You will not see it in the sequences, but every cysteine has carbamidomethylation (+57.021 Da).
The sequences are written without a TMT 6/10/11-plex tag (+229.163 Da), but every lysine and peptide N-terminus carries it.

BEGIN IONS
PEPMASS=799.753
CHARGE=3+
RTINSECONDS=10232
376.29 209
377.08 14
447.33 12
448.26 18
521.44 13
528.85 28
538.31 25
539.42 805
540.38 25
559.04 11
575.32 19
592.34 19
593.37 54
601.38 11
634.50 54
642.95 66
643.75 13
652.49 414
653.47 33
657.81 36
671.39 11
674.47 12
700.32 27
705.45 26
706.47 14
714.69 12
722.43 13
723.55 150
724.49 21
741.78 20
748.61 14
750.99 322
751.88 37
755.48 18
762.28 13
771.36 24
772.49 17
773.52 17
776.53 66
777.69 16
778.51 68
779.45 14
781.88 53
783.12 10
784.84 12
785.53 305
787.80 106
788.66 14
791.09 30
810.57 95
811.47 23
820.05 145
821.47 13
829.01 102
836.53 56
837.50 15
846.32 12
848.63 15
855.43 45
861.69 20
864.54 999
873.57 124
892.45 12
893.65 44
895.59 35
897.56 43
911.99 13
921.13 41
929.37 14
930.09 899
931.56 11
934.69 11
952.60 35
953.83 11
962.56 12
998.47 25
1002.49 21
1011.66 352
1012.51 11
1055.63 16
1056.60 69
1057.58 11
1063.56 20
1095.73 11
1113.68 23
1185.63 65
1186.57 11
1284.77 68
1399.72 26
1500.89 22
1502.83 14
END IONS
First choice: LYQAMGYEVDTSSAIYK
Confidence: 99%
Other candidates: -
Mods: only the fixed ones | Chemical formula: C103[13C]8H171N21[15N]2O33S | Share of listed intensity explained: 80% | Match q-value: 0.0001 | Species: Homo sapiens
Matched peaks: 376.29: y1; 539.42: y2; 540.38: y2 iso1; 593.37: b8^2; 642.95: b9^2; 652.49: y3; 653.47: y3 iso1; 700.32: b10^2; 705.45: b4; 706.47: b4 iso1; 723.55: y4; 724.49: y4 iso1; 750.99: b11^2; 785.53: b12-18^2; 810.57: y5; 811.47: y5 iso1; 829.01: b13-18^2; 836.53: b5; 837.50: b5 iso1; 864.54: b14-18^2; 873.57: b14^2 or y14-18^2; 893.65: b6; 897.56: y6; 921.13: b15-18^2; 930.09: b15^2; 1011.66: b16^2; 1056.60: b7; 1057.58: b7 iso1; 1113.68: y8; 1185.63: b8; 1186.57: b8 iso1; 1284.77: b9; 1399.72: b10; 1500.89: b11

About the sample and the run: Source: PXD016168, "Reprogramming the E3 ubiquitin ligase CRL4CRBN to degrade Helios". Sample species: Homo sapiens. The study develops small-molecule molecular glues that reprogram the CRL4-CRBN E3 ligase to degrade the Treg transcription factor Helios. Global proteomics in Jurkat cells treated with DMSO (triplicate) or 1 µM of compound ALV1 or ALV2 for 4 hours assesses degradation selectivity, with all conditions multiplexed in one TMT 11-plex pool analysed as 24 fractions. Conditions of this sample: run type: fraction series; strain: Jurkat; material: cells; health: T-cell acute lymphoblastic leukemia cell line; time: 4 hours; tmt channels: vehicle (DMSO) x3, ALV1 1 µM, ALV2 1 µM; fraction: 19. The digest was prepared with trypsin. Mass spectrometer: Orbitrap Fusion Lumos. Fragmentation method: CID. MS2 resolution: low (0.5 m/z tolerance).